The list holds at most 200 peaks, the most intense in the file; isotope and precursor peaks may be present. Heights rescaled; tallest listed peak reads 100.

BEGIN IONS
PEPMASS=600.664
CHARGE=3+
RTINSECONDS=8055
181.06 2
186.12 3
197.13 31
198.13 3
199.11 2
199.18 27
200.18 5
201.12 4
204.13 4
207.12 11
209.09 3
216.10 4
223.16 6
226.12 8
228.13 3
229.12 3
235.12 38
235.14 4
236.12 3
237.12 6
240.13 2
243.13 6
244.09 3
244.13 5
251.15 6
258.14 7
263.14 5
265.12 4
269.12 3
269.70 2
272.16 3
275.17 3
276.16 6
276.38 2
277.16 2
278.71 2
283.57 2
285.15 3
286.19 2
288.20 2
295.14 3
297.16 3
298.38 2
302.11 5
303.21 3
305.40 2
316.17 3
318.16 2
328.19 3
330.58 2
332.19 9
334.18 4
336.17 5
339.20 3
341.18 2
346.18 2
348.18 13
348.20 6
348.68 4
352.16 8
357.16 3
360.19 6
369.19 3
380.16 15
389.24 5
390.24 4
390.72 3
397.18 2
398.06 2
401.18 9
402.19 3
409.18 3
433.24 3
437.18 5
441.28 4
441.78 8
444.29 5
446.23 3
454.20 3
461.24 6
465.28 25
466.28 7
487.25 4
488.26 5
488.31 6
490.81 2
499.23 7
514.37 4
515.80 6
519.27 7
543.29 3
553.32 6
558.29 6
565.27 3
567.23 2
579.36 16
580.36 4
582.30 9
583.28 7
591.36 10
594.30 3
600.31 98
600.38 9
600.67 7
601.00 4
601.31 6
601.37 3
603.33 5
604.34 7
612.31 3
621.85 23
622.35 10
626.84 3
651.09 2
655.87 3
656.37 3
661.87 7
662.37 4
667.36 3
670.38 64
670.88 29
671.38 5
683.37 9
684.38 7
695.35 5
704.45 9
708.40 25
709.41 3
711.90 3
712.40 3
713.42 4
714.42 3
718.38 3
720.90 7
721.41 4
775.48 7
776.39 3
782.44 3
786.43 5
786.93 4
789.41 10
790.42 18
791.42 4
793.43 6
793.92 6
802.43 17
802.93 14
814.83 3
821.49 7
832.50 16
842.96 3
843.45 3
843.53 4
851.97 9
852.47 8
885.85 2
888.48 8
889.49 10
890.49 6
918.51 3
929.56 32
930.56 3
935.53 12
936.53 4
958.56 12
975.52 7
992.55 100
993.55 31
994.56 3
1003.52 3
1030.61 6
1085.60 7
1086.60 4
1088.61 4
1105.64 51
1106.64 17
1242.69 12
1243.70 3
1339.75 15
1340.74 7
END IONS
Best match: PVYTPHIGNIELYKR
Conf.: 99%
Formula: C84H130N22O22; Calculated monoisotopic mass: 1798.9730 Da; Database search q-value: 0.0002; Protein's organism: Chlorobaculum tepidum; Termini: one end was not made by the enzyme; Residues the ladder does not order: K14-R15
Matched peaks: 197.13 is b2, 198.13 is b2 13C, 199.11 is internal TP, 207.12 is internal PH-CO, 223.16 is internal HI-CO, 228.13 is internal NI, 235.12 is internal PH, 235.14 is internal VY-CO, 236.12 is internal PH 13C, 237.12 is internal YT-CO, 243.13 is internal IE, 251.15 is internal HI, 263.14 is internal VY, 265.12 is internal YT, 277.16 is internal LY, 285.15 is internal IGN, 286.19 is y2-NH3, 303.21 is y2, 318.16 is internal TPH-H2O, 336.17 is internal TPH, 348.18 is b6++, 348.20 is internal PHI, 348.68 is b6++ 13C, 360.19 is b3, 433.24 is a4, 461.24 is b4, 466.28 is y3, 499.23 is internal YTPH, 519.27 is internal PHIGN, 553.32 is y9++, 558.29 is b5, 579.36 is y4, 580.36 is y4 13C, 600.67 is prec+++, 601.00 is prec+++ 13C, 621.85 is y10++, 622.35 is y10++ 13C, 661.87 is y11-NH3++, 662.37 is y11-NH3++ 13C, 667.36 is a6, 670.38 is y11++, 670.88 is y11++ 13C, 671.38 is y11++ 13C2, 695.35 is b6, 708.40 is y5, 709.41 is y5 13C, 711.90 is y12-H2O++, 712.40 is y12-H2O++ 13C, 720.90 is y12++, 721.41 is y12++ 13C, 790.42 is b7-H2O, 791.42 is b7-H2O 13C, 793.43 is y13-H2O++, 802.43 is y13++, 802.93 is y13++ 13C, 821.49 is y6, 842.96 is y14-H2O++, 843.45 is y14-NH3++, 851.97 is y14++, 852.47 is y14++ 13C, 918.51 is y7-NH3, 935.53 is y7, 936.53 is y7 13C, 975.52 is y8-NH3, 992.55 is y8, 993.55 is y8 13C, 994.56 is y8 13C2, 1088.61 is y9-NH3, 1105.64 is y9, 1106.64 is y9 13C, 1242.69 is y10, 1243.70 is y10 13C, 1339.75 is y11, 1340.74 is y11 13C

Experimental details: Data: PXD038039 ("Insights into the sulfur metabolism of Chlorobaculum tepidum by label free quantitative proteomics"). This sample is of Chlorobaculum tepidum TLS origin. The sample was digested using trypsin. How were the ions fragmented? By HCD.